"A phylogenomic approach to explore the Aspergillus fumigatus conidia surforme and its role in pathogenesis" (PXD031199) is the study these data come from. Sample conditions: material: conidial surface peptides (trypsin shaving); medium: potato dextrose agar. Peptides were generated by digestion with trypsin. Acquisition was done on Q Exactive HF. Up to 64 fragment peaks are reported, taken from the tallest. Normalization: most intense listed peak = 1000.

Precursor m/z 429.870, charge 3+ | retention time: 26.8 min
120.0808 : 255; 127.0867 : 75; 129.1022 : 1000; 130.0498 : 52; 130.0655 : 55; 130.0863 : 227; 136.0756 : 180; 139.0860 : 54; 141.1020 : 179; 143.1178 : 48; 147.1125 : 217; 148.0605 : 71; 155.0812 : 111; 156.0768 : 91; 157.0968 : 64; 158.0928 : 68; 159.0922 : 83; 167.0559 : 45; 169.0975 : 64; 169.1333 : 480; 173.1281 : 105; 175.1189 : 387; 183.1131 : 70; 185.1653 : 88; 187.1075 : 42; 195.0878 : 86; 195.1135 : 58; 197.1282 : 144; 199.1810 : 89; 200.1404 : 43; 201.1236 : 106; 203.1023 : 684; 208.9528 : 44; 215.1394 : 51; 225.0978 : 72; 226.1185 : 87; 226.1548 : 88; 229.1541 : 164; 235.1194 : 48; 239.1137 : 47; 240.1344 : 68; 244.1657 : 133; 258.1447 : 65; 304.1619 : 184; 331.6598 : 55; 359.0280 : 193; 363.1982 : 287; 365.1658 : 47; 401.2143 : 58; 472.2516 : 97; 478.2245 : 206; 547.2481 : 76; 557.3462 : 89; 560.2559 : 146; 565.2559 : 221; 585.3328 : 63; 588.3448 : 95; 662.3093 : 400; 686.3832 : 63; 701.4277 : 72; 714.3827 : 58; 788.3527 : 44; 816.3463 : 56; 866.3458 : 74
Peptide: APPRGMMGGEER (0.70)
Observed mass: 1286.588 Da
Labelled peaks: 175.1189 = y1 | 304.1619 = y2 | 547.2481 = y5 | 866.3458 = y8 | 560.2559 = y10²⁺ | 169.0975 = b2 | 158.0928 = y1-NH3 | 141.1020 = a2